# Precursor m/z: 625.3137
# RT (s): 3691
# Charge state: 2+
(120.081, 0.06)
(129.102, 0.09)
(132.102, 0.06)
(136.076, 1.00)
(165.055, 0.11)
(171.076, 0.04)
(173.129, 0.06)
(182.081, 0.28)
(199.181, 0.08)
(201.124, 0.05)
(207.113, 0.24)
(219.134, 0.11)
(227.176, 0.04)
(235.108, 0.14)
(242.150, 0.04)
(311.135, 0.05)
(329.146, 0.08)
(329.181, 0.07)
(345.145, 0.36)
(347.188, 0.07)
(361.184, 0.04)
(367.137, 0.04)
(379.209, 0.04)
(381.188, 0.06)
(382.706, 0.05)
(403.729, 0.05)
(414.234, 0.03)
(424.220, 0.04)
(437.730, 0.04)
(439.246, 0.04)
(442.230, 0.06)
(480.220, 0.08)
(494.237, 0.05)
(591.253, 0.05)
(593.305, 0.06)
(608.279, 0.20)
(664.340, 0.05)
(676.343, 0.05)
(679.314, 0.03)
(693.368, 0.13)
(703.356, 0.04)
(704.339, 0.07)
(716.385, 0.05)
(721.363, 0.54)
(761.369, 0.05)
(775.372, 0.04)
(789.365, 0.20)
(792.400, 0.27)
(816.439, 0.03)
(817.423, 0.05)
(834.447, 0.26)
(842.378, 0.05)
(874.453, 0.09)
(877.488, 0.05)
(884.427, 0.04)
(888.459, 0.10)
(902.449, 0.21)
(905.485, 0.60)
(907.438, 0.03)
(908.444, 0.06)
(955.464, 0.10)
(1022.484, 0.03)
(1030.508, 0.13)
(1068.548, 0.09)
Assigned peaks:
y1: 182.081
y2: 345.145
b2: 242.150
b3: 379.209
b4: 494.237
b5: 608.279
b6: 721.363
b6²⁺: 361.184
b7: 834.447
b8: 905.485
b9: 1068.548
b5-NH3: 591.253
b6-H2O: 703.356
b6-NH3: 704.339
b7-H2O: 816.439
b7-NH3: 817.423
b8-NH3: 888.459
a6: 693.368
a8: 877.488
internal II-CO: 199.181
internal AY-CO: 207.113
internal II: 227.176
internal AY: 235.108
internal HDN: 367.137
internal HDNI: 480.220
imm. Y: 136.076
Sequences that fit:
  LQHDNIIAYY (confidence 99%)
Modified residues: none; Theoretical neutral mass: 1248.6139 Da; Mass error: -0.8 ppm; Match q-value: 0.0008; Protein's organism: Homo sapiens; Residues whose order the peaks leave open: L1-Q2

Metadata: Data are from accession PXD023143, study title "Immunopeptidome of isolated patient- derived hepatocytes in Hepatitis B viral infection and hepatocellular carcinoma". Species of origin: Homo sapiens. The peptides were analyzed without enzymatic digestion. Fragmentation: HCD; instrument: Orbitrap Fusion Lumos.